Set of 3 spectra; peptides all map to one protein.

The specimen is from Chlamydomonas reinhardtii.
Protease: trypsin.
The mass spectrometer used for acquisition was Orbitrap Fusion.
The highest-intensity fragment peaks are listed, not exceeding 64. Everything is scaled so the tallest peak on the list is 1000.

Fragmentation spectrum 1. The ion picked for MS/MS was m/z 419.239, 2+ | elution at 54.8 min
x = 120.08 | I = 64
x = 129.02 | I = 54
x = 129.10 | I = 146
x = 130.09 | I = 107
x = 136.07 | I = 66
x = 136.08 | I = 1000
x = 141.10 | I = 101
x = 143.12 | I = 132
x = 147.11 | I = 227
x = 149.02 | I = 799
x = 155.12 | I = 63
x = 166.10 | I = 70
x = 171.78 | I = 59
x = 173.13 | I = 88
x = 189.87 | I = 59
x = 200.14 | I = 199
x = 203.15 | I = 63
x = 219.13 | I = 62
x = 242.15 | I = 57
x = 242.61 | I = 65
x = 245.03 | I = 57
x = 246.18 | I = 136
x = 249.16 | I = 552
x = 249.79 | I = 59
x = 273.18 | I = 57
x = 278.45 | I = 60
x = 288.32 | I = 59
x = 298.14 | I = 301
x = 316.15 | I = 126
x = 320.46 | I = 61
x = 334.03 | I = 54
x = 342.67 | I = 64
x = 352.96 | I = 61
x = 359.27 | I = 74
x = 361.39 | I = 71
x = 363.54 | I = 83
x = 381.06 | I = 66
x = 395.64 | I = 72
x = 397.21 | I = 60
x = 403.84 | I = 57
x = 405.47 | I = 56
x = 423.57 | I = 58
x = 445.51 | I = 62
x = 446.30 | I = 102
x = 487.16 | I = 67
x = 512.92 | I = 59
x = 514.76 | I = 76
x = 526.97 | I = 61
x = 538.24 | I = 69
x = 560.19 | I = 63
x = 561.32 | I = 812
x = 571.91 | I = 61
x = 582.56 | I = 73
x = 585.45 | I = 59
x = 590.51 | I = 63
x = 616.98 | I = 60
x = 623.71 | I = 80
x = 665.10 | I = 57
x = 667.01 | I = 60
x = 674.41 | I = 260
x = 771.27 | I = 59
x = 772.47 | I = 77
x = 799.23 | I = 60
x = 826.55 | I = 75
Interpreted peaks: 129.10 -> y1-H2O; 130.09 -> y1-NH3; 136.08 -> Imm-Y; 147.11 -> y1; 246.18 -> y2; 249.16 -> a2; 298.14 -> internal IDS-H2O; 316.15 -> internal IDS; 359.27 -> y3; 446.30 -> y4; 561.32 -> y5; 674.41 -> y6
Sequence: YIDSLVK
Confidence in the match: secure, 99%

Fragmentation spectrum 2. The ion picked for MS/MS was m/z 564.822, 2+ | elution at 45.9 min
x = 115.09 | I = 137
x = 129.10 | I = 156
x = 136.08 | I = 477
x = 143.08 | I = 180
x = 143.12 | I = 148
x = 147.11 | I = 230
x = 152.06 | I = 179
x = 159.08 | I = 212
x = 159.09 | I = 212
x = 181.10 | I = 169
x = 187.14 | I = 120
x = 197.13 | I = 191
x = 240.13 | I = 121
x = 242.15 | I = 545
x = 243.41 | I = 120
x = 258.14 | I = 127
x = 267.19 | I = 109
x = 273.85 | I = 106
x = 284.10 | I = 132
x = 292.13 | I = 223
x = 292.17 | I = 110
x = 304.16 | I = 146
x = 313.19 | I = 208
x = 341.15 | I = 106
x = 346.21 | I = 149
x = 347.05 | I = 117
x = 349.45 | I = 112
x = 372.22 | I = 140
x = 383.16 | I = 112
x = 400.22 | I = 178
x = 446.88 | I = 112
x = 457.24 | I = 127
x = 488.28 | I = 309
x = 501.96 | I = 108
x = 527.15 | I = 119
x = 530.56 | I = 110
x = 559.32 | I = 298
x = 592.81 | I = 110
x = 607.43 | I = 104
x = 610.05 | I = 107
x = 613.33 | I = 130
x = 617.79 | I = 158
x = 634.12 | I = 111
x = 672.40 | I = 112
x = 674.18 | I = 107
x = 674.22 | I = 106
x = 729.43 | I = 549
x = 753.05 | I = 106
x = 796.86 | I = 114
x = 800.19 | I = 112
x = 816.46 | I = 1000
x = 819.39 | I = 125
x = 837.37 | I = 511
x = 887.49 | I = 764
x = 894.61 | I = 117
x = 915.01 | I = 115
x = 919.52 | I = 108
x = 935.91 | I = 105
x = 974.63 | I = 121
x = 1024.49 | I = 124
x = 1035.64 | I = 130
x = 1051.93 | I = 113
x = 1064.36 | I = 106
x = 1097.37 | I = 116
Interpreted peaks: 115.09 -> a2; 129.10 -> y1-H2O; 143.08 -> b2; 147.11 -> y1; 159.08 -> internal AS; 242.15 -> b3; 258.14 -> y2-NH3; 313.19 -> b4; 346.21 -> y3; 372.22 -> a5; 400.22 -> b5; 457.24 -> b6; 488.28 -> y5; 559.32 -> y6; 672.40 -> y7; 729.43 -> y8; 816.46 -> y9; 887.49 -> y10
Sequence: AAVASGLAAAAQK
Confidence in the match: secure, 99%

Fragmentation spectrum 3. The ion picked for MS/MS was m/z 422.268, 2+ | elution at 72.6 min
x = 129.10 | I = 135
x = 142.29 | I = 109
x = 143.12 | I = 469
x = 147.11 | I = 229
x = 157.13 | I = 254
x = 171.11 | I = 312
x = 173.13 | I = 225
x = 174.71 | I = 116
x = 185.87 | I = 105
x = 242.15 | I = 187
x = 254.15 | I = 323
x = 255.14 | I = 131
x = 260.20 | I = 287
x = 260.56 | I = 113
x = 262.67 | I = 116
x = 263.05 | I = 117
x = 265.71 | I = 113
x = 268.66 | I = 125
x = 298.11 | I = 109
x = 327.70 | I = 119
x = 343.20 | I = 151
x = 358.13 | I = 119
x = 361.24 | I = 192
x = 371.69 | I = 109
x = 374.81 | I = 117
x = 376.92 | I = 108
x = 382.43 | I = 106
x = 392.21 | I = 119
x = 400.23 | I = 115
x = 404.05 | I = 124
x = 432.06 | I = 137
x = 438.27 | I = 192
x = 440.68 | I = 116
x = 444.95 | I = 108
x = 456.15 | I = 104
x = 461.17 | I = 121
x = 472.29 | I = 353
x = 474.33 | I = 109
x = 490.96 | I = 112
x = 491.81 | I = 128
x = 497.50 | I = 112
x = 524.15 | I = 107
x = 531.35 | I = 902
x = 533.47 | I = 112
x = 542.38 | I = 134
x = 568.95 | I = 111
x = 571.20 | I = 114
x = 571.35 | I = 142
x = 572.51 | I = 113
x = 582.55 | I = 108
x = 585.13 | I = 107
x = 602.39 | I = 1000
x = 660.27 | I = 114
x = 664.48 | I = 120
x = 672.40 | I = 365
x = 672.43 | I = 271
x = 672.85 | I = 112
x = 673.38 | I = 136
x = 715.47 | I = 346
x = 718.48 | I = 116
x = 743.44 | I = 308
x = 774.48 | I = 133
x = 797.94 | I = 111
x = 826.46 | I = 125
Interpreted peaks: 129.10 -> y1-H2O; 147.11 -> y1; 242.15 -> b3; 260.20 -> y2; 343.20 -> internal AGLT; 361.24 -> y3; 474.33 -> y4; 531.35 -> y5; 602.39 -> y6; 715.47 -> y7
Sequence: GALAGLTLK
Confidence in the match: secure, 99%

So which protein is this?
glycerol kinase (CHLRE_12g543902v5, A0A2K3D713).

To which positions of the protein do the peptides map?
GALAGLTLK (362-370), YIDSLVK (663-669), AAVASGLAAAAQK (806-818).

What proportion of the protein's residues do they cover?
The protein has 820 residues and they cover 29 of them (4%).